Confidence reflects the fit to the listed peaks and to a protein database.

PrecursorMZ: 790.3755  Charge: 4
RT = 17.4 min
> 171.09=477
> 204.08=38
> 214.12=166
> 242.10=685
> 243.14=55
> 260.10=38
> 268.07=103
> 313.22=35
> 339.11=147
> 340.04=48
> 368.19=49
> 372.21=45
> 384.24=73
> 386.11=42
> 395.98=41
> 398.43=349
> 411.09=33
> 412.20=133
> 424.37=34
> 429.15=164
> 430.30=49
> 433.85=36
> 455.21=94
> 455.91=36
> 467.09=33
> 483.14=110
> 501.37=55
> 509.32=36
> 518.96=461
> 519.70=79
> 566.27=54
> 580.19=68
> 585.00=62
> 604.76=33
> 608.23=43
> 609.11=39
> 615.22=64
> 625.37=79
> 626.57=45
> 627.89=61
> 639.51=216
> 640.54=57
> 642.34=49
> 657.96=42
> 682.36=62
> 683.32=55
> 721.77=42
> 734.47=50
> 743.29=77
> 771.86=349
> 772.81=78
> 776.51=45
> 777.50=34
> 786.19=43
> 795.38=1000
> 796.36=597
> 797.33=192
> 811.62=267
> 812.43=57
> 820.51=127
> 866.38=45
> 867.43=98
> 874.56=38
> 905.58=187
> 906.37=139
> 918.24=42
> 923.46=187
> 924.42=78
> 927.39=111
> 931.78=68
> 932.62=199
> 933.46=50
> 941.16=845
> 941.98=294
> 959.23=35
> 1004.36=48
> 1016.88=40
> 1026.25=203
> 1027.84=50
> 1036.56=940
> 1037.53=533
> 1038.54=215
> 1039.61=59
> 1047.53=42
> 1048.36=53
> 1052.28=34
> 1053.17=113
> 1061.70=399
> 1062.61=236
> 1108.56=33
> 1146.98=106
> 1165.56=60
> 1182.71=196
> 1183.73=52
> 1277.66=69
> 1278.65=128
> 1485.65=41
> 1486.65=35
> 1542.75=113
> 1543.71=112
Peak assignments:
* 204.08 = y2 +GK
* 372.21 = y4 +PA
* 429.15 = y5 +G
* 625.37 = y7 +PV
* 682.36 = y8 +G
* 795.38 = y9 +P(+15.99)
* 398.43 = y9^2
* 260.10 = b3 +DGS
* 927.39 = b10
* 1182.71 = b27^2
* 412.20 = y5-NH3
* 874.56 = y10-H2O
* 932.62 = y11-NH3
* 242.10 = b3-H2O
* 339.11 = b4-H2O
* 430.30 = y5 isotope
* 796.36 = y9 isotope
* 933.46 = y11-NH3 isotope
Rank 1: DGSPGGKGDRGENGSPGAPGAPGHPGPP(+15.99)GPVGPAGK
Match probability: 40%
Observed mass: 3157.473 Da

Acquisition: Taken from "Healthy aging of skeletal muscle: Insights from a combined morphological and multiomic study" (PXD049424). organism=Homo sapiens. Sample details: material: skeletal muscle biopsy; clinical group: healthy (no neuromuscular disorder); extract: whole tissue protein lysate, tryptic digest. The peptides come from proteins digested with trypsin. The fragmentation method was HCD, and the measurements were made on Orbitrap Fusion Lumos. Fragment masses are of low resolution, good to about 0.5 m/z.